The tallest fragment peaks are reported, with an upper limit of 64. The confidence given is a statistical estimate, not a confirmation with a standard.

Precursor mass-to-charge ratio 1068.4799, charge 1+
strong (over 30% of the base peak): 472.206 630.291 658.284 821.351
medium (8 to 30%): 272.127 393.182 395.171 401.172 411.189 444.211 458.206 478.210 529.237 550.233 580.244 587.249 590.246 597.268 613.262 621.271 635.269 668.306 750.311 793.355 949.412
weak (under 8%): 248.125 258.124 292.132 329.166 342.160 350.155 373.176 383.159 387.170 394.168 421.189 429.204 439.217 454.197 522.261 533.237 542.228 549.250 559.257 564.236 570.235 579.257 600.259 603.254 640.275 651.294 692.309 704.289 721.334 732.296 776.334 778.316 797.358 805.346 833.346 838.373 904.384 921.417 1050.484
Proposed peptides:
* AEAEAWYQT	high, 99%
Elemental formula: C48H65N11O17 | Monoisotopic mass: 1067.4560 Da | Share of listed intensity explained: 68% | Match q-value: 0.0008
Marked peaks:
248.125  y(2)
258.124  internal-AW
272.127  b(3)
292.132  internal-YQ
350.155  internal-WY
373.176  a(4)
383.159  b(4)-H2O
387.170  internal-EAW
393.182  y(3)-H2O
401.172  b(4)
411.189  y(3)
421.189  internal-AWY
444.211  a(5)
454.197  b(5)-H2O
458.206  internal-AEAW
472.206  b(5)
478.210  internal-WYQ
549.250  internal-AWYQ
550.233  internal-EAWY
579.257  y(4)-H2O
580.244  y(4)-NH3
597.268  y(4)
630.291  a(6)
640.275  b(6)-H2O
658.284  b(6)
668.306  y(5)
793.355  a(7)
797.358  y(6)
821.351  b(7)
921.417  a(8)
949.412  b(8)

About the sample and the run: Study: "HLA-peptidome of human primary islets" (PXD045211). Species: Homo sapiens. Sample details: material: pancreatic islets; clinical group: non-diabetic donor; treatment: none (untreated); extract: HLA class I-bound peptides (W6/32 immunoprecipitation). Proteolytic digestion was not part of the sample preparation. MS instrument: timsTOF SCP.